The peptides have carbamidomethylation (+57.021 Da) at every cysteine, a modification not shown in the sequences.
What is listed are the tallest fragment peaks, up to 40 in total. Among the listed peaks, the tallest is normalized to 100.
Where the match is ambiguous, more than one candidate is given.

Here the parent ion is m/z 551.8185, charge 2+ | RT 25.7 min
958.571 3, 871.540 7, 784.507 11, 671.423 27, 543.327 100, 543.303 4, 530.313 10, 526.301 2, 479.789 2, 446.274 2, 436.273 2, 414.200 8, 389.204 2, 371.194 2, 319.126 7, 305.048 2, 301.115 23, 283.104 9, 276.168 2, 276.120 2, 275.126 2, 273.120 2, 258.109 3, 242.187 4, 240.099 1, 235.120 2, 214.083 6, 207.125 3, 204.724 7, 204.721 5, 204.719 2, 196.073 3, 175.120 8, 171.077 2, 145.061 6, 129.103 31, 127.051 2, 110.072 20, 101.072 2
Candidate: (carb)-TSSLKPAVTR 99%
Modifications: carbamylation on the N-terminus
Monoisotopic mass: 1101.6142 Da
Error: +7.5 ppm
Explained intensity: 66%
Protein: Cotranscriptional regulator ARB2A (ARB2A, Q8WUF8)
Position in protein: 397-406
Organism: Homo sapiens
Measured neutral mass: 1101.622 Da
Order taken from the database: A7-V8
Annotation:
958.571 3 y9, 871.540 7 y8, 784.507 11 y7, 671.423 27 y6, 543.327 100 y5, 543.303 4 prec-17(2+), 530.313 10 ?, 526.301 2 y5-17, 479.789 2 y9(2+), 446.274 2 y4, 436.273 2 y8(2+), 414.200 8 b4-18, 389.204 2 ?, 371.194 2 ?, 319.126 7 b3, 305.048 2 ?, 301.115 23 b3-18, 283.104 9 ?, 276.168 2 y2, 276.120 2 ?, 275.126 2 ?, 273.120 2 ?, 258.109 3 ?, 242.187 4 internal-LK, 240.099 1 ?, 235.120 2 ?, 214.083 6 b2-18, 207.125 3 ?, 204.724 7 ?, 204.721 5 ?, 204.719 2 ?, 196.073 3 ?, 175.120 8 y1, 171.077 2 ?, 145.061 6 b1, 129.103 31 ?, 127.051 2 ?, 110.072 20 ?, 101.072 2 ?

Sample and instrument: Sampled organism(s): Homo sapiens. Experimental condition: strain: U2OS; material: cells; method: Q Exactive HF; fraction: F3. Protein digestion was performed with trypsin. Which fragmentation method? HCD.